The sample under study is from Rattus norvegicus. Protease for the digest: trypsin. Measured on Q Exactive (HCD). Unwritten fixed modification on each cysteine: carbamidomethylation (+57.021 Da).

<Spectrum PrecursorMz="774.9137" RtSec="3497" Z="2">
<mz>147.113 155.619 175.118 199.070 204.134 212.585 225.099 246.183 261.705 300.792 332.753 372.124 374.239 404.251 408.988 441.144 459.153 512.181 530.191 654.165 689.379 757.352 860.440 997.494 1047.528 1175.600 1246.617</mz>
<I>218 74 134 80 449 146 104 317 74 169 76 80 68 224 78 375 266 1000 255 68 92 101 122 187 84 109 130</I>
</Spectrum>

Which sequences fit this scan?
KLYFHTDAAQAVGK
How sure: high

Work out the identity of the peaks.
147.113: y1
204.134: y2
374.239: y4
860.440: y9
997.494: y10
689.379: b5
1047.528: b9
1175.600: b10
1246.617: b11

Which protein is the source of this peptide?
Cysteine desulfurase (Nfs1, Q99P39), residues 220 to 233.

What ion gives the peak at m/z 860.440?
The peak at m/z 860.440 is assigned to y9, which represents the last 9 residues (TDAAQAVGK), charge 1+.

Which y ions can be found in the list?
y1, y2, y4, y9 and y10.